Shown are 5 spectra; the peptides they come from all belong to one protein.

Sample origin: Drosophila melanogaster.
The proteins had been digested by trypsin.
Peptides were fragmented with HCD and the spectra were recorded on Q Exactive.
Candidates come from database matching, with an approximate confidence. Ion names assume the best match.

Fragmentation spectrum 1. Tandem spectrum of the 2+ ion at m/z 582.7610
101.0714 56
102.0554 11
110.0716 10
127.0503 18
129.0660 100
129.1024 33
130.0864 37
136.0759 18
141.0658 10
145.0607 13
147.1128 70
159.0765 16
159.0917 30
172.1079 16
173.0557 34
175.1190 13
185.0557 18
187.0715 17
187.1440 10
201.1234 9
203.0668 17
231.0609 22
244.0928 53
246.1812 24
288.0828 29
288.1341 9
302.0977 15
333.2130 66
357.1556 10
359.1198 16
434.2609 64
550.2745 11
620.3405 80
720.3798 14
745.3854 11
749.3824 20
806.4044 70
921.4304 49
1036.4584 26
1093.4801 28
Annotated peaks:
147.1128,y1
246.1812,y2
333.2130,y3
434.2609,y4
620.3405,y5
749.3824,y6
806.4044,y7
921.4304,y8
1036.4584,y9
1093.4801,y10
129.0660,b2
244.0928,b3
359.1198,b4
129.1024,y1-H2O
130.0864,y1-NH3
101.0714,a2
145.0607,int GD-CO
159.0765,int GE-CO
173.0557,int GD
187.0715,int GE
203.0668,int DD-CO
231.0609,int DD
288.0828,int GDD
288.1341,int WT
302.0977,int DGE
102.0554,imm(E)
159.0917,imm(W)
First choice: AGDDGEWTSVK (99%)

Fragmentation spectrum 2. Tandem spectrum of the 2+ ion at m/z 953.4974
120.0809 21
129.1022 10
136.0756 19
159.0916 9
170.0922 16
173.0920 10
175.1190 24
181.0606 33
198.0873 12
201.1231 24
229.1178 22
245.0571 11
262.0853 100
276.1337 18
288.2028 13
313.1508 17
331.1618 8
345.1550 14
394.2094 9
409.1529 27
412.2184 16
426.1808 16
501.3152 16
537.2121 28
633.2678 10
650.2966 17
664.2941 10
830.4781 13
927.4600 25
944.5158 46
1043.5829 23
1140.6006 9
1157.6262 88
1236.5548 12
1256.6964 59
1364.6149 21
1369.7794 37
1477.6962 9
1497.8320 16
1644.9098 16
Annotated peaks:
175.1190,y1
288.2028,y2
501.3152,y4
830.4781,y7
944.5158,y8
1043.5829,y9
1157.6262,y10
1256.6964,y11
1369.7794,y12
1497.8320,y13
1644.9098,y14
262.0853,b2
409.1529,b3
537.2121,b4
650.2966,b5
1140.6006,y10-NH3
198.0873,b2-CH4SO
245.0571,b2-NH3
345.1550,b3-CH4SO
633.2678,b5-NH3
201.1231,int SL
276.1337,int FQ
120.0809,imm(F)
First choice: NM(+15.99)FQLVNVNSLENVIR (99%)

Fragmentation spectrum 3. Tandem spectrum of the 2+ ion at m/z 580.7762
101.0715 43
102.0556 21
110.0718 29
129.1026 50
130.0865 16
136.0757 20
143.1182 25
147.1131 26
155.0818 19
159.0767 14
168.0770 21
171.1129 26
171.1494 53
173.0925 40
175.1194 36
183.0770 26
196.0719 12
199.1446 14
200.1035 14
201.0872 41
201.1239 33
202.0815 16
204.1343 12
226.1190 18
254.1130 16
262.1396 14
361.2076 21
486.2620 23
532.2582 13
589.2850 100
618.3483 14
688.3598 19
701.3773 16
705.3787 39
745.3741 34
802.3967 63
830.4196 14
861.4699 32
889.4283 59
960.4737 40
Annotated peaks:
175.1194,y1
532.2582,y4
589.2850,y5
688.3598,y6
745.3741,y7
802.3967,y8
889.4283,y9
960.4737,y10
201.0872,b2
183.0770,b2-H2O
254.1130,b3-H2O
102.0556,a1
173.0925,a2
159.0767,int AS
202.0815,int SGG
First choice: EAASGGVGGNWR (99%)

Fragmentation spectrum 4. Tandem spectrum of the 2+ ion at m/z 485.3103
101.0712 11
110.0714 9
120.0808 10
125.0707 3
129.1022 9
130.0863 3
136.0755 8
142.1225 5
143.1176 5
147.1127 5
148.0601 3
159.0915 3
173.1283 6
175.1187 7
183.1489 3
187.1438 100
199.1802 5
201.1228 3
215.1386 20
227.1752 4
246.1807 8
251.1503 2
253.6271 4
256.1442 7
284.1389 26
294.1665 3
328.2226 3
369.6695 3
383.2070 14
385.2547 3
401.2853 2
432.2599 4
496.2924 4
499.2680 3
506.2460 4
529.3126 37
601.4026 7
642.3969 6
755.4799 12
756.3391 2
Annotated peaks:
147.1127,y1
246.1807,y2
432.2599,y3
529.3126,y4
642.3969,y5
755.4799,y6
215.1386,b2
328.2226,b3
129.1022,y1-H2O
130.0863,y1-NH3
187.1438,a2
199.1802,int IL-CO
227.1752,int IL
256.1442,int PW-CO
284.1389,int PW
383.2070,int PWV
496.2924,int LPWV
159.0915,imm(W)
First choice: TILLPWVK (99%)

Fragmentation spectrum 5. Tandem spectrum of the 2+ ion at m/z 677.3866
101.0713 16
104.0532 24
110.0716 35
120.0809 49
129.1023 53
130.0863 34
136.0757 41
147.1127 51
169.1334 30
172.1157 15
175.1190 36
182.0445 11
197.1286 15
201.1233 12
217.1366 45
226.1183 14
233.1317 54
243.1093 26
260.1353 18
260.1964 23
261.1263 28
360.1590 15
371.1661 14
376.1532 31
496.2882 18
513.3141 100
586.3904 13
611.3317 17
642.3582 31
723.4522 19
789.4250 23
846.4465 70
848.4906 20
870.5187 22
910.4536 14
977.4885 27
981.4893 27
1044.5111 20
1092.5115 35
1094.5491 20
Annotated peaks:
147.1127,y1
260.1964,y2
586.3904,y6
723.4522,y7
870.5187,y8
243.1093,b3
371.1661,b4
910.4536,b9
981.4893,b10
129.1023,y1-H2O
130.0863,y1-NH3
101.0713,a2
110.0716,imm(H)
120.0809,imm(F)
First choice: AGNQLFHAAALLK (99%)

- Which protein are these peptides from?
  Eukaryotic translation initiation factor 3 subunit A (eIF3a, Q9VN25).

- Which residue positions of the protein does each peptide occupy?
  NMFQLVNVNSLENVIR (78-93), TILLPWVK (148-155), AGNQLFHAAALLK (290-302), EAASGGVGGNWR (1093-1104), AGDDGEWTSVK (1128-1138).

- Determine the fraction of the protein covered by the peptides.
  The coverage comes to 60 of 1140 residues, or 5%.